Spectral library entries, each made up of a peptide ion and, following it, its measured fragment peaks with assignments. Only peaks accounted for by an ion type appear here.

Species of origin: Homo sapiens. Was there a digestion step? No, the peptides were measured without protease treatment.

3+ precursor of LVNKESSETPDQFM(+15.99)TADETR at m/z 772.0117
#1 120.081/9 "Imm-F"
#2 185.092/7 "int(PD-28)"
#3 185.165/15 "a2"
#4 213.088/18 "int(PD)"
#5 213.159/18 "b2"
#6 276.166/18 "y2"
#7 341.145/27 "int(PDQ)"
#8 520.237/10 "y4"
#9 548.735/10 "y9-18^2"
#10 591.271/28 "y5"
#11 692.322/65 "y6"
#12 775.354/14 "y7-64"
#13 839.351/56 "y7"
#14 887.443/22 "b8"
#15 922.420/16 "y8-64"
#16 970.478/13 "b9-18"
#17 986.426/59 "y8"
#18 988.486/35 "b9"
#19 1114.479/33 "y9"
#20 1200.573/12 "b11"
#21 1229.514/18 "y10"
#22 1309.538/31 "y11-17"
#23 1326.548/100 "y11"
Certainty: very high, 99%